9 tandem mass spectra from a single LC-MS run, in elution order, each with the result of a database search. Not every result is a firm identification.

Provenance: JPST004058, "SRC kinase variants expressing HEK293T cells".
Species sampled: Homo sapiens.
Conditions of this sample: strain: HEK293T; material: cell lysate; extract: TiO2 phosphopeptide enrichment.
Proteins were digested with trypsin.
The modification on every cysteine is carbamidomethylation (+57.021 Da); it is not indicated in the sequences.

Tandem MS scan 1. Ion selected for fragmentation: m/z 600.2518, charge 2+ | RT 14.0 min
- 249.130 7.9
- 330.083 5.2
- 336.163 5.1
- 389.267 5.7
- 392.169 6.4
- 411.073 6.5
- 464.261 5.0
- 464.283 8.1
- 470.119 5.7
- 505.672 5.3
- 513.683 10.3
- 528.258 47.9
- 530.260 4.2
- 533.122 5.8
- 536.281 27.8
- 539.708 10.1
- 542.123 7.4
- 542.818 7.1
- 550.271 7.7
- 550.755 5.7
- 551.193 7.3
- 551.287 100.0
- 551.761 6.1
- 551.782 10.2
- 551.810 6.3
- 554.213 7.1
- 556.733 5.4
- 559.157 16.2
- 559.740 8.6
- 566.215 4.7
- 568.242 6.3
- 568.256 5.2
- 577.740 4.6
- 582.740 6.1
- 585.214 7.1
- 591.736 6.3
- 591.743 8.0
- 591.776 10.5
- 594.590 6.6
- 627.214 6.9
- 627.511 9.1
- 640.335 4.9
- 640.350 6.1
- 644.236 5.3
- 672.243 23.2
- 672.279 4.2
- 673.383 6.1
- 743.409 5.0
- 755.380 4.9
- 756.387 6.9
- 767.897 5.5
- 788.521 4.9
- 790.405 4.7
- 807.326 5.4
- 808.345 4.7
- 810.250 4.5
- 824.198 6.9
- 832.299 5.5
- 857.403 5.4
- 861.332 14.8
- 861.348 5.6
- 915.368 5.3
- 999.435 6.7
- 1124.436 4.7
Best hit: SNY[Phospho]NLPM[Oxidation]HK
Certainty: 0.85
Calculated monoisotopic mass: 1198.4842 Da | Intensity explained: 20% | Bond coverage: 4 of 8
Interpreted peaks:
- 528.258: y4
- 755.380: y6 +NL
- 556.733: y8++ +NY[Phospho]
- 559.157: b4
- 672.243: b5 +L
- 464.261: y4-CH4SO
- 542.123: b4-NH3
- 591.736: precursor-NH3++

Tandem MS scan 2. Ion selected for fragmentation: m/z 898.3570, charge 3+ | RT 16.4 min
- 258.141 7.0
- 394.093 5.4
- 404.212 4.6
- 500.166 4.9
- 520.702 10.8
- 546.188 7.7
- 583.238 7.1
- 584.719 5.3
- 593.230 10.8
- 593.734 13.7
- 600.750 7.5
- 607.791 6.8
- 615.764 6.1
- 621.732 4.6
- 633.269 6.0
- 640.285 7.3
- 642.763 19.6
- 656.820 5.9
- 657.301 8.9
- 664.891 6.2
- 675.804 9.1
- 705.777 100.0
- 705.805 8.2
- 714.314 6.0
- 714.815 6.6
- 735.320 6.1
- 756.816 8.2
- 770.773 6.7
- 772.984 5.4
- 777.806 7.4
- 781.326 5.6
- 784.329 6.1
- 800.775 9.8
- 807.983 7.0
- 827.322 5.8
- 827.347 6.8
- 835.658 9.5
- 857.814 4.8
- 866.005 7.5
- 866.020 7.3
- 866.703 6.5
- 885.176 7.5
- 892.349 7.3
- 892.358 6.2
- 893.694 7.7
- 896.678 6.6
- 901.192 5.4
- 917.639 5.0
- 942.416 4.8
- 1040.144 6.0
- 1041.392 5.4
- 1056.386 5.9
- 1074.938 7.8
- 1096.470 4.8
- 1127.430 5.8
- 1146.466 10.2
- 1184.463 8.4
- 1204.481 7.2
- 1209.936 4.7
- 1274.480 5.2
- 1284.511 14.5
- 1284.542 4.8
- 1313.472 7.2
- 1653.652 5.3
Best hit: GGGDEESGEHTQVPADSPDS[Phospho]QEEQK
Certainty: 0.75
Alternative assignments: GGGDEESGEHTQVPADS[Phospho]PDSQEEQK [0.15]
Interpreted peaks for the first candidate:
- 404.212: y3 +EQK
- 520.702: y8++
- 1127.430: y9 +S
- 621.732: y10++ +D
- 1313.472: y11 +A
- 705.777: y12++ +P
- 1074.938: y19++
- 1056.386: b11
- 1184.463: b12 +Q
- 1653.652: b17
- 827.347: b17++
- 1209.936: b23++
- 258.141: y2-NH3
- 942.416: y8-H3PO4
- 892.349: precursor-H2O+++
- 583.238: int PADSPD

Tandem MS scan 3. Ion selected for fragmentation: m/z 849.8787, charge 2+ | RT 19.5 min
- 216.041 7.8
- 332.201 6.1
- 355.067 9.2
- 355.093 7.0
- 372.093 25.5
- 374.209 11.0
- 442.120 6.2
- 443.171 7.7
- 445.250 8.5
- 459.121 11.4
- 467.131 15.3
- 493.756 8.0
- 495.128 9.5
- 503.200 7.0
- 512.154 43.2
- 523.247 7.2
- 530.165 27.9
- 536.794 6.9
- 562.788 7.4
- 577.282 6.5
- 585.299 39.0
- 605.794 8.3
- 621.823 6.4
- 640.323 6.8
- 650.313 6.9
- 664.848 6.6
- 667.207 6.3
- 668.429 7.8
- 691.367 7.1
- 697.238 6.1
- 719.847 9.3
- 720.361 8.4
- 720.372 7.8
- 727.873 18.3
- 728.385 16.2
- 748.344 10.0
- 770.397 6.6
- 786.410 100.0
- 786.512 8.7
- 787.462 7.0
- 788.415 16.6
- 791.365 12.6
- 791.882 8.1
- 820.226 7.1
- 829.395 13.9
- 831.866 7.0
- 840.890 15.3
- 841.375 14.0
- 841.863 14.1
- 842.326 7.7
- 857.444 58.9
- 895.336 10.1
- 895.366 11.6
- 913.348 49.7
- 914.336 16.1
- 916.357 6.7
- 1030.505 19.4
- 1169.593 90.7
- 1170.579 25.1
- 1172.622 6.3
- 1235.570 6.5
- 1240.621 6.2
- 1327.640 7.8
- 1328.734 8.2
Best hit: Y[Phospho]QSAPSQAPGNTIER
Certainty: 0.90
Calculated monoisotopic mass: 1697.7410 Da | Intensity explained: 52% | Bond coverage: 5 of 14 | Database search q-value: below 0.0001
Interpreted peaks:
- 786.410: y7
- 857.444: y8 +A
- 1169.593: y11 +PSQ
- 585.299: y11++
- 1240.621: y12 +A
- 1327.640: y13 +S
- 372.093: b2 +Y[Phospho]Q
- 459.121: b3 +S
- 530.165: b4 +A
- 913.348: b8
- 719.847: y14-NH3++
- 355.067: b2-NH3
- 512.154: b4-H2O
- 895.336: b8-H2O
- 216.041: a1
- 841.375: precursor-NH3++

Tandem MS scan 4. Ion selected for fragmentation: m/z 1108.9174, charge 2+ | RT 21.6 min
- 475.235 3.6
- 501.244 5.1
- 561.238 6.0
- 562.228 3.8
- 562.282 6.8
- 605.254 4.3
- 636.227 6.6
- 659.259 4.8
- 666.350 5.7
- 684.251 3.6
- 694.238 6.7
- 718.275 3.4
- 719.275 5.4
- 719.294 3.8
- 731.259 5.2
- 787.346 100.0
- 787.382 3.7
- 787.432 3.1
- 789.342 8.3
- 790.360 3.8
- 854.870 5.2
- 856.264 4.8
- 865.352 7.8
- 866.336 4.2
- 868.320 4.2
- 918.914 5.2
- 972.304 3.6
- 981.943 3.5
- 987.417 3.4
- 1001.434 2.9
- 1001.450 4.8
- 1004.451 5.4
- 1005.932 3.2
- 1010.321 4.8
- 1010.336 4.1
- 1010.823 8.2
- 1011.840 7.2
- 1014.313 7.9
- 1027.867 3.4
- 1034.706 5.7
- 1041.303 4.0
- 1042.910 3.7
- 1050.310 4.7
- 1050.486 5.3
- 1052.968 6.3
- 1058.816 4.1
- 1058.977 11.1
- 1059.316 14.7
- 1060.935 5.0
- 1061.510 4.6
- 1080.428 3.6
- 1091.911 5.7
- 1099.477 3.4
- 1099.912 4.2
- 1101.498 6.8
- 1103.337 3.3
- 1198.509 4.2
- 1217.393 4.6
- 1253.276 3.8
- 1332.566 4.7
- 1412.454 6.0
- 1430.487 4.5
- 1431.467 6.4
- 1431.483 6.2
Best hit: GSSEQAES[Phospho]DNMDVPPEDDSK
Certainty: 0.50
Alternative assignments: GSS[Phospho]EQAESDNMDVPPEDDSK [0.05]
Interpreted peaks for the first candidate:
- 787.346: y7
- 1001.450: y9 +DV
- 856.264: b8
- 1430.487: b13
- 1027.867: y18-H2O++
- 1412.454: b13-H2O
- 1099.912: precursor-H2O++
- 1431.483: b13 iso1

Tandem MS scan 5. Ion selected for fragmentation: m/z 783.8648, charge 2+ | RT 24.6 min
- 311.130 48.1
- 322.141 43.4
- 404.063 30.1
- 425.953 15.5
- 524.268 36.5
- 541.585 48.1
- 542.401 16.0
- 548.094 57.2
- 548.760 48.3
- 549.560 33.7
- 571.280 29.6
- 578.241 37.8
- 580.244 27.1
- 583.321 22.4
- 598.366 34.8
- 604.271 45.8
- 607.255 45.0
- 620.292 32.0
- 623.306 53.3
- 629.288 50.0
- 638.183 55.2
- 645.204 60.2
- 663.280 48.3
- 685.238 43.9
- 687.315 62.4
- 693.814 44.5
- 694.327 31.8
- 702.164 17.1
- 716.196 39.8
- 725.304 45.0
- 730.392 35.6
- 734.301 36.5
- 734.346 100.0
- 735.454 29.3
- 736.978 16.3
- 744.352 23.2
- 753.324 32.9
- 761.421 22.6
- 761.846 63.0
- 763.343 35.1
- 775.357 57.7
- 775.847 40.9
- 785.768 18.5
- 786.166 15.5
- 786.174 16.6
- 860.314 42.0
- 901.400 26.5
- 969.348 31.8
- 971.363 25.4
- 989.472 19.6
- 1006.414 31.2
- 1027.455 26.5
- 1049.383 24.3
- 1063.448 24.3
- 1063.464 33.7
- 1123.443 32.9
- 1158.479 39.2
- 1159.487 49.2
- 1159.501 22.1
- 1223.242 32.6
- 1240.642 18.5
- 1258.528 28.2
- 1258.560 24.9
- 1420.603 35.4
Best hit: RTQIVY[Phospho]SDDVYK
Certainty: 0.60
Alternative assignments: RTQIVYS[Phospho]DDVYK [0.30]
Interpreted peaks for the first candidate:
- 524.268: y4
- 969.348: y7 +Y[Phospho]SD
- 598.366: b5
- 1158.479: b9
- 629.288: b10++ +V
- 1420.603: b11 +Y
- 775.357: precursor-NH3++
- 1159.487: b9 iso1

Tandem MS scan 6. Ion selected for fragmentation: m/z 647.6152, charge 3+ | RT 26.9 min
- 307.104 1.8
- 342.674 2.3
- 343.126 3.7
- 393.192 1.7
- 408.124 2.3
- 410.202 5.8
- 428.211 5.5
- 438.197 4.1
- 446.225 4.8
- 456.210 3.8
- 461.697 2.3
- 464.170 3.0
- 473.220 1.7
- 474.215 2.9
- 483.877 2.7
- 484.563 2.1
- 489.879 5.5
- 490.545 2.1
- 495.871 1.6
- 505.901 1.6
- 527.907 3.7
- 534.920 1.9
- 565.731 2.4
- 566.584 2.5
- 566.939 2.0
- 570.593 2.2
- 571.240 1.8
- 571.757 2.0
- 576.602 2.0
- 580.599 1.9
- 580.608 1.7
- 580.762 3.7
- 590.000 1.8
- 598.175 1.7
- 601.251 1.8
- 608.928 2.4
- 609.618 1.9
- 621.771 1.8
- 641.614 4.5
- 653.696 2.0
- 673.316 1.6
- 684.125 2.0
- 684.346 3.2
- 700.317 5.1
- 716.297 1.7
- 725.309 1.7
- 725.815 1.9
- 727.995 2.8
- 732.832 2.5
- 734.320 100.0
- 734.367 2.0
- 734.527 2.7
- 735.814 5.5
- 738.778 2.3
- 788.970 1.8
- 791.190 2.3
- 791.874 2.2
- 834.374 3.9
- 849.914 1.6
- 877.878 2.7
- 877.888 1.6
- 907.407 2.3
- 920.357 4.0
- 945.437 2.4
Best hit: EGSSIPELAHSDAY[Phospho]QTR
Certainty: 0.80
Interpreted peaks:
- 920.357: y7
- 734.320: y12++
- 834.374: y14++ +SI
- 877.888: y15++ +S
- 474.215: b5
- 700.317: b7 +PE
- 725.309: y12-H2O++
- 725.815: y12-NH3++
- 343.126: b4-H2O
- 456.210: b5-H2O
- 446.225: a5
- 641.614: precursor-H2O+++

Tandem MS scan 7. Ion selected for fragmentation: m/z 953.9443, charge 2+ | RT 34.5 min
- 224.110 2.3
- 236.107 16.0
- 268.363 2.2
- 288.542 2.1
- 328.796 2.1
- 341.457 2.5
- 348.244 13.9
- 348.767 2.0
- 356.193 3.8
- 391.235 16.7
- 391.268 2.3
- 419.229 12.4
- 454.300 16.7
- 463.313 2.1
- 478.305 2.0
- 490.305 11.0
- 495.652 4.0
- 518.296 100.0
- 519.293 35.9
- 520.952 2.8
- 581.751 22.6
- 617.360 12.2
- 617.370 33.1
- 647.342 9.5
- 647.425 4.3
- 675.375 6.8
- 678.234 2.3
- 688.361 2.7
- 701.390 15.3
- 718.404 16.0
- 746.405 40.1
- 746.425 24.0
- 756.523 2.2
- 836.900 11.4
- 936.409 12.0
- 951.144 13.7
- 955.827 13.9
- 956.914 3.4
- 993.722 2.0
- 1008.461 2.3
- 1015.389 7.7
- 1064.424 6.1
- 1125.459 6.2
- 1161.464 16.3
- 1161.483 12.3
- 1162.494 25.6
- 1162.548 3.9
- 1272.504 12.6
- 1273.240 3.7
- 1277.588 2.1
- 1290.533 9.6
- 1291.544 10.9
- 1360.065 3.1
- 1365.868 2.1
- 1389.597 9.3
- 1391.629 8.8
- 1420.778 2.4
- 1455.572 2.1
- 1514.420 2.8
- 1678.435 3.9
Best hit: YAALVVEPTSDGNY[Phospho]VTK
Certainty: 0.80
Alternative assignments: YAALVVEPTSDGNYVT[Phospho]K [0.05]
Interpreted peaks for the first candidate:
- 1064.424: y9
- 1161.483: y10 +P
- 1290.533: y11 +E
- 1389.597: y12 +V
- 836.900: y15++ +ALV
- 419.229: b4
- 518.296: b5 +V
- 617.370: b6 +V
- 746.405: b7 +E
- 1272.504: y11-H2O
- 391.235: a4
- 490.305: a5
- 1291.544: y11 iso1

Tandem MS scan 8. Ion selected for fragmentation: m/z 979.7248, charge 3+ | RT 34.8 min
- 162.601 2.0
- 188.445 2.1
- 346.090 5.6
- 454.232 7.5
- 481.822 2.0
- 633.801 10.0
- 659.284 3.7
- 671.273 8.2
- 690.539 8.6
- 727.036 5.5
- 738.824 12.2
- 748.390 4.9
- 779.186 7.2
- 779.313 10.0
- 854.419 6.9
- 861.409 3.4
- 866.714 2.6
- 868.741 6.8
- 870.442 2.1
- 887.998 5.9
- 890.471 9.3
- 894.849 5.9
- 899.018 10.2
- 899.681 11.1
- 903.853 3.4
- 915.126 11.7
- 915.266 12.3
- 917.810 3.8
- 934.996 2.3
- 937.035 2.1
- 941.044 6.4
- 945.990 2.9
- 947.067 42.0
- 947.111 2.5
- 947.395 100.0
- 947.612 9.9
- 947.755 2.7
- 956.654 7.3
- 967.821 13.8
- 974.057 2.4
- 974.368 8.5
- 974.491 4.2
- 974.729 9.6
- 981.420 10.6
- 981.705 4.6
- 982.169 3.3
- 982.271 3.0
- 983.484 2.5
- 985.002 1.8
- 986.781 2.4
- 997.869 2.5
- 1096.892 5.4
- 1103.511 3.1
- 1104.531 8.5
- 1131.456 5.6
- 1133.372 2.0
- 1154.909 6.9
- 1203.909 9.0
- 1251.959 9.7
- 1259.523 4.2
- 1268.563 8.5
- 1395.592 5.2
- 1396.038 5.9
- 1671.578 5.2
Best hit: KNTFT[Phospho]AWSDEES[Phospho]DYEIDDRDVNK
Certainty: 0.30
Alternative assignments: KNTFTAWS[Phospho]DEES[Phospho]DYEIDDRDVNK [0.20]; KNT[Phospho]FTAWSDEES[Phospho]DYEIDDRDVNK [0.15]; KNTFT[Phospho]AWSDEESDY[Phospho]EIDDRDVNK [0.05]
Interpreted peaks for the first candidate:
- 861.409: y7
- 974.491: y8 +I
- 633.801: y10++ +YE
- 903.853: y14++
- 1131.456: b9
- 1671.578: b13
- 917.810: b14++ +Y
- 1396.038: b22++
- 894.849: y14-H2O++
- 947.067: precursor-H3PO4+++
- 974.057: precursor-NH3+++
- 947.395: precursor-H3PO4+++ iso1

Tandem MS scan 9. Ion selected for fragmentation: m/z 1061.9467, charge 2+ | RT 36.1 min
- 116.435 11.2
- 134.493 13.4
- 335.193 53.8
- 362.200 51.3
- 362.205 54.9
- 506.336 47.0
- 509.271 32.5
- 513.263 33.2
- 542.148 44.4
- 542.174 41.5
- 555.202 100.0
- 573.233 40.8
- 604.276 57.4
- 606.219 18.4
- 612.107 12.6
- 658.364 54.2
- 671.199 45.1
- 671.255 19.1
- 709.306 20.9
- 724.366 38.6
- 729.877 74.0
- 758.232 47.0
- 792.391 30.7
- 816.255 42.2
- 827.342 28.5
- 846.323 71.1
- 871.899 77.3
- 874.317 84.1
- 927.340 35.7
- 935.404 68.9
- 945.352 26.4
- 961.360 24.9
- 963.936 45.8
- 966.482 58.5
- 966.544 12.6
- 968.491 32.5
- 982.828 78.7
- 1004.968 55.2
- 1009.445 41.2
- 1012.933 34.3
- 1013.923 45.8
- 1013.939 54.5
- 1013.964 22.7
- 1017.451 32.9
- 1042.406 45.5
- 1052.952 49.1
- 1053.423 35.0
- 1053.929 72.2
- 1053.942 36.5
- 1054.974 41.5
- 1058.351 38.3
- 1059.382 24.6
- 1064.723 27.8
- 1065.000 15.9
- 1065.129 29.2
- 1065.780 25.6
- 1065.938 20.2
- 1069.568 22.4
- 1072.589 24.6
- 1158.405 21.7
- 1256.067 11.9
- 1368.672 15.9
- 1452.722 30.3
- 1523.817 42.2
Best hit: S[Phospho]SSAEESGQDVLENTFSQK
Certainty: 0.75
Alternative assignments: SSS[Phospho]AEESGQDVLENTFSQK [0.10]
Interpreted peaks for the first candidate:
- 362.205: y3 +SQK
- 509.271: y4 +F
- 724.366: y6 +NT
- 966.482: y8 +LE
- 1452.722: y13
- 542.148: b5
- 671.199: b6 +E
- 758.232: b7 +S
- 1058.351: b10 +GQD
- 1052.952: precursor-H2O++
- 1053.423: precursor-NH3++
- 1053.929: precursor-NH3++ iso1